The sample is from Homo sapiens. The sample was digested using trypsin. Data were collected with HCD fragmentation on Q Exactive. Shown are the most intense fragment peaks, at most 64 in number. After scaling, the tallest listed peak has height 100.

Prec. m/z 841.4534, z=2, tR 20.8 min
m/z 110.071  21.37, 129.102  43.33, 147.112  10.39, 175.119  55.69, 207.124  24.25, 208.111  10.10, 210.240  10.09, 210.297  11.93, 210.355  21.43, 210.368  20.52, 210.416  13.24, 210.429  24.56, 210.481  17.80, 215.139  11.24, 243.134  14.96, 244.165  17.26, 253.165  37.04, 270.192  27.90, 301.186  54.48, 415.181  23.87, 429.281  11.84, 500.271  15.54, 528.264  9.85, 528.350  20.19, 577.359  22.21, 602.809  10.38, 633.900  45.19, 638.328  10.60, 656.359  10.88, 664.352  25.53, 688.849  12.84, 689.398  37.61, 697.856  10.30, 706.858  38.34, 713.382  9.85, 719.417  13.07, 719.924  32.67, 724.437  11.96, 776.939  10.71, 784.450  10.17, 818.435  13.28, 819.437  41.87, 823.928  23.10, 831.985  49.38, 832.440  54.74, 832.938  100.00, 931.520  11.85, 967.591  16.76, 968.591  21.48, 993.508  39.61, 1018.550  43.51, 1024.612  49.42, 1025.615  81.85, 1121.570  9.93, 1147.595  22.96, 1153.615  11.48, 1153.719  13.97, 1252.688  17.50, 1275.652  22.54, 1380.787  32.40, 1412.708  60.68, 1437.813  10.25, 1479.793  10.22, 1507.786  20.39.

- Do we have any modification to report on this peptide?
  No modifications to list.

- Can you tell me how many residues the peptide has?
  Length: 15 residues.

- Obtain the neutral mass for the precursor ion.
  1680.892 Da, obtained as 2 × (m/z − 1.00728).

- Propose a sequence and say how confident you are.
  {"LRHQESIEGATATLR": 0.99}

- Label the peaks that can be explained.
  imm H (110.071); y1 (175.119); internal TL (215.139); internal IE (243.134); b2-17 (253.165); b2 (270.192); b11-18(2+) (602.809); y12(2+) (638.328); b5 (664.352); b13-18(2+) (688.849); y7 (689.398); b13(2+) (697.856); y13(2+) (706.858); y8 (818.435); precursor-18(2+) (832.440); precursor-17(2+) (832.938); y9 (931.520); b8 (993.508); y10 (1018.550); b10 (1121.570); y11 (1147.595); y12 (1275.652); y13 (1412.708); a14 (1479.793); b14 (1507.786)

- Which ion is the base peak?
  m/z 832.938 is labelled precursor-17(2+), which refers to the whole peptide after loss of ammonia.

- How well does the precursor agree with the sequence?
  Against the calculated m/z of 841.4526, the error is +0.9 ppm.